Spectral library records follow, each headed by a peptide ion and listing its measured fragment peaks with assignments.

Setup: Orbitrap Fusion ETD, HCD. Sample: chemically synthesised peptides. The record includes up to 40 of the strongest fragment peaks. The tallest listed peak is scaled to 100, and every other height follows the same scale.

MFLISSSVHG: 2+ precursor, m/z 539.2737
104.053   13 <M immonium>
110.071   11 <H immonium>
120.081   18 <F immonium>
129.102   6
136.076   4
147.113   4
173.128   2 <int IS-CO>
189.127   2
199.180   11 <int LI-CO>
201.123   3 <int IS>
206.100   15
213.098   46 <y2>
217.079   3
227.175   4 <int LI>
233.165   8 <int FL-CO>
251.121   100 <a2>
261.159   9 <int FL>
279.115   74 <b2>
312.166   6 <y3>
343.157   2
392.200   34 <b3>
399.198   5 <y4>
456.244   2
470.235   4
474.252   3
475.243   2
486.229   12 <y5>
498.229   7
555.247   3 <y6-H2O>
569.329   2
573.261   61 <y6>
583.318   2
611.315   6
668.336   3 <y7-H2O>
686.345   49 <y7>
696.413   2
724.398   5
781.419   3 <y8-H2O>
799.430   49 <y8>
946.498   12 <y9>
Conf.: 99%

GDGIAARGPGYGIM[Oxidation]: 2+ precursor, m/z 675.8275
129.102   5
143.118   11
166.053   100 <y1>
173.055   6 <b2>
217.137   5
230.077   16 <b3>
235.155   5
263.150   7
279.138   17 <y2>
297.155   28
315.166   19 <a4>
336.159   9 <y3>
343.162   6 <b4>
386.203   9
499.217   6 <y4>
536.760   6 <b12++>
641.337   16 <b7>
643.828   8 <p-CH4SO++>
653.296   7 <y6>
666.827   10 <p-H2O++>
698.355   10 <b8>
710.316   8 <y7>
815.451   7
843.446   10
852.428   10 <b10>
866.418   13 <y8>
873.459   12 <y9-CH4SO>
900.470   5
937.455   27 <y9>
944.492   30 <y10-CH4SO>
987.504   14 <a11>
990.490   6
1008.492   56 <y10>
1013.558   6
1015.496   28 <b11>
1044.518   5 <a12>
1072.514   41 <b12>
1087.575   7
1157.603   33 <a13>
1185.599   35 <b13>
Conf.: 99%

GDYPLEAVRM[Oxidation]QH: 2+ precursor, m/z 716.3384
110.071   10 <H immonium>
136.076   55 <Y immonium>
156.077   32 <y1>
183.149   14 <int PL-CO>
211.143   10 <int PL>
336.118   13 <b3>
340.185   11 <int PLE>
411.224   4 <int PLEA>
433.170   9 <b4>
443.713   4 <y7++>
500.255   7 <y8++>
508.274   5
516.783   41 <y9-CH4SO++>
523.275   9 <y4-CH4SO>
539.774   7 <y9-H2O++>
540.271   9 <y9-NH3++>
548.781   100 <y9++>
587.272   14 <y4>
598.315   20 <y10-CH4SO++>
622.345   7 <y5-CH4SO>
630.314   40 <y10++>
675.311   4
684.335   26 <p-CH4SO++>
686.337   9 <y5>
693.378   16 <y6-CH4SO>
698.318   5
707.338   5 <p-H2O++>
707.824   6 <p-NH3++>
757.375   24 <y6>
822.420   18 <y7-CH4SO>
886.419   26 <y7>
926.499   4
935.507   14 <y8-CH4SO>
941.486   6
999.504   16 <y8>
1032.558   26 <y9-CH4SO>
1096.555   28 <y9>
1097.538   4
1212.606   7 <b11-CH4SO>
1276.601   7 <b11>
Conf.: 99%

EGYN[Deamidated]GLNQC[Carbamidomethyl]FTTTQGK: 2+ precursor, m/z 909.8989
129.102   15 <y1-H2O>
136.076   95 <Y immonium>
147.113   7 <y1>
147.412   7
178.218   20
187.071   13 <b2>
204.134   58 <y2>
279.097   13 <int YN[Deamidated]>
286.139   7 <int N[Deamidated]GL>
304.128   28
314.181   17 <y3-H2O>
315.165   24 <y3-NH3>
332.123   23 <b3-H2O>
332.192   43 <y3>
336.117   36 <int GYN[Deamidated]>
401.145   15
419.150   12
433.240   61 <y4>
447.149   23 <b4-H2O>
465.161   12 <b4>
504.172   59 <b5-H2O>
533.224   16
534.287   61 <y5>
571.250   18
575.249   13
589.262   12
607.268   12
617.253   7 <b6-H2O>
635.339   65 <y6>
731.296   12 <b7-H2O>
782.407   53 <y7>
925.405   7 <y8-NH3>
942.433   84 <y8>
1053.470   34 <y9-NH3>
1070.493   45 <y9>
1167.519   21 <y10-NH3>
1184.535   100 <y10>
1297.619   13 <y11>
1354.645   34 <y12>
1469.678   18 <y13>
Conf.: 99%

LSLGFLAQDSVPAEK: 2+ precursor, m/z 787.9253
120.081   7 <F immonium>
147.113   3 <y1>
173.128   5 <a2>
201.123   9 <b2>
205.097   3 <int GF>
233.164   2
240.134   3
258.144   10 <y2-H2O>
276.155   5 <y2>
296.197   6 <b3-H2O>
298.138   8 <int PAE>
303.170   2
318.181   11 <int LGF>
347.193   4 <y3>
371.228   4 <b4>
377.218   5
387.201   12
389.218   3 <int GFLA>
405.212   7 <int SLGF>
426.233   4 <y4-H2O>
444.244   100 <y4>
472.292   2
473.280   3
490.302   7 <a5>
500.286   9 <b5-H2O>
518.297   7 <b5>
543.317   4 <y5>
571.323   4
589.333   3
613.374   3 <b6-H2O>
630.346   9 <y6>
631.383   2 <b6>
745.371   13 <y7>
855.411   2 <y8-H2O>
856.404   6 <y8-NH3>
873.429   16 <y8>
944.466   37 <y9>
1057.552   20 <y10>
1204.615   6 <y11>
1261.638   14 <y12>
Conf.: 99%

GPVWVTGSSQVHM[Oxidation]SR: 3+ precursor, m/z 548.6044
110.071   9 <H immonium>
120.081   9
127.087   40 <a2>
129.102   13
147.113   10
155.081   65 <b2>
159.091   15 <W immonium>
166.053   15
169.134   10
226.155   15 <a3>
245.129   11
254.150   28 <b3>
258.160   32 <int VW-CO>
265.122   52
284.197   34
286.155   22 <int VW>
364.189   14
383.264   15
395.209   10
409.184   11 <y3>
412.234   16 <a4>
440.230   18 <b4>
502.733   33 <y9++>
521.257   24 <y10-CH4SO++>
544.252   12 <y10-H2O++>
546.245   34 <y4>
553.256   100 <y10++>
570.792   13 <y11-CH4SO++>
574.320   10
602.791   65 <y11++>
645.302   14
663.830   13 <y12-CH4SO++>
687.317   19 <y12-NH3++>
695.830   47 <y12++>
745.367   13 <y13++>
773.373   9 <y6>
860.396   9 <y7>
1004.457   18 <y9>
1041.510   15 <y10-CH4SO>
1105.504   33 <y10>
Conf.: 99%